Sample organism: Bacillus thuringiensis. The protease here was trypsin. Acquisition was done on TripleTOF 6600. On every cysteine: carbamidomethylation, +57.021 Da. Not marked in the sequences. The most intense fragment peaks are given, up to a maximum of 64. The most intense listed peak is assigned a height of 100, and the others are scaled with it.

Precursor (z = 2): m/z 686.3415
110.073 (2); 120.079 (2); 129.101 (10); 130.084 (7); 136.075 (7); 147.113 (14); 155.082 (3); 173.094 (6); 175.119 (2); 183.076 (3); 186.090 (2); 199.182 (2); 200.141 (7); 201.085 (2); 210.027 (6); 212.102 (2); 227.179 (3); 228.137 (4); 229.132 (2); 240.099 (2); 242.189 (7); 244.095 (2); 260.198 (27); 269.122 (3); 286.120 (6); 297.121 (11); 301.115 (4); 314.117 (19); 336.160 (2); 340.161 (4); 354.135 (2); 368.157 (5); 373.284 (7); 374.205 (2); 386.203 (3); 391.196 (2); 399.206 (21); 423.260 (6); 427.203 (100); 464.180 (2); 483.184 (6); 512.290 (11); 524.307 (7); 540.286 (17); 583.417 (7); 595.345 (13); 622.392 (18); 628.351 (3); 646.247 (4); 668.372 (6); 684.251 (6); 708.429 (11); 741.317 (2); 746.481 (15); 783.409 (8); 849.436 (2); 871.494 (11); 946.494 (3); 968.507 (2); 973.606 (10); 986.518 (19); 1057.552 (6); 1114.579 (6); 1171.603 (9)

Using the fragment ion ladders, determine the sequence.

Precursor m/z = 686.3415, charge = 2+, neutral mass = 1370.668 Da.

y series (read from the C-terminus; start 19.018, water plus a proton):
y1 147.113: +128.095 = K
y2 260.198: +113.085 = L/I
y3 423.260: +163.062 = Y
y4 524.307: +101.047 = T
y5 595.345: +71.038 = A
y6 708.429: +113.084 = L/I
y7 871.494: +163.065 = Y
y8 986.518: +115.024 = D
y9 1057.552: +71.034 = A
y10 1114.579: +57.027 = G
y11 1171.603: +57.024 = G
Final y -> MH+: 200.07 = a gap, perhaps A + E

Sequence with mass gaps: <gap 200.07>GGADYLATYLK. L is written for L/I.

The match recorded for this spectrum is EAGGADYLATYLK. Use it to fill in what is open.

- EA: calculated 200.080, observed 200.07
Total: 1370.672 Da calculated, 1370.668 Da from the precursor.

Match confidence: 0.99
Identified fragments:
- y1-18, 129.101
- imm. Y, 136.075
- y1, 147.113
- a2, 173.094
- b2-18, 183.076
- b2, 201.085
- b3-18, 240.099
- y2-18, 242.189
- internal GAD, 244.095
- y2, 260.198
- b4-18, 297.121
- internal GGAD, 301.115
- b5-18, 368.157
- y3, 423.260
- b6-18, 483.184
- y4, 524.307
- y5, 595.345
- b7-18, 646.247
- y6, 708.429
- y7, 871.494
- y8-18, 968.507
- y8, 986.518
- y9, 1057.552
- y10, 1114.579
- y11, 1171.603